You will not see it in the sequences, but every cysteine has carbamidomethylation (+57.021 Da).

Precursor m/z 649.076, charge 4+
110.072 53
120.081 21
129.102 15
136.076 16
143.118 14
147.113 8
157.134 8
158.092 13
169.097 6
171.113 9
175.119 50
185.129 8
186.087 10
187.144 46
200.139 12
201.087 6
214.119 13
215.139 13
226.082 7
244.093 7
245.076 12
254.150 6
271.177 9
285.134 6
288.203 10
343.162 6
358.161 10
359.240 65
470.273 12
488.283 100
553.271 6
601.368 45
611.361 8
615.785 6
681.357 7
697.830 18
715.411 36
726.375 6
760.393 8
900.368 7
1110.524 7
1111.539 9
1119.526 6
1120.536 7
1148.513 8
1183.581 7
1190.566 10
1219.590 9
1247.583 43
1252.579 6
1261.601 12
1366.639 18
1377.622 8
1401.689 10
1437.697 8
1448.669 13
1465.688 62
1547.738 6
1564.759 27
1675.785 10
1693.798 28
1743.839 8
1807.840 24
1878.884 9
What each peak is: {"y1 +R": 175.119, "y2 +L": 288.203, "y3 +A": 359.240, "y4 +E": 488.283, "y5 +I": 601.368, "y6 +N": 715.411, "b2 +VN": 214.119, "b3 +E": 343.162, "b10": 1110.524, "b11 +H": 1247.583, "b12^2+ +F": 697.830, "b13 +A": 1465.688, "b14 +V": 1564.759, "b15 +E": 1693.798, "b16 +N": 1807.840, "b17 +A": 1878.884, "y1-17": 158.092, "y2-17": 271.177, "y4-18": 470.273, "b11-64": 1183.581, "b11-17^2+": 615.785, "b12-17": 1377.622, "b13-64": 1401.689, "b13-17": 1448.669, "b14-17": 1547.738, "b15-18": 1675.785, "b16-64": 1743.839, "a11": 1219.590, "a13": 1437.697, "internal AV-28": 143.118, "internal AL-28": 157.134, "internal AP": 169.097, "internal AV": 171.113, "internal AL": 185.129, "internal NA": 186.087, "internal EA": 201.087, "internal NE-18": 226.082, "internal NE": 244.093, "internal HF": 285.134, "imm. H": 110.072, "imm. F": 120.081}
Peptide: VNETHTM(+15.99)APIHFAVENANIEALR
P(correct): 99%
Modifications: oxidation on M7 | Chemical formula: C112H177N33O36S | Explained intensity: 76% | Bonds covered: 15 of 22 | Taxon: Spodoptera frugiperda | Neutral mass: 2592.275 Da | Order not fixed by the main ion series: V1-N2, T4-I10

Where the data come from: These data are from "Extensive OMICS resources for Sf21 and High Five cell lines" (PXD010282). Species listed for the study: Spodoptera frugiperda and Trichoplusia ni. Sample conditions: strain: Sf21; material: cells; extract: tryptic peptides, high pH reversed-phase prefractionated; method: MaxQuant Andromeda peak list, HCD FTMS. The digesting enzyme was trypsin. Where isotope peaks gave a fragment's charge, it was converted to its singly charged m/z.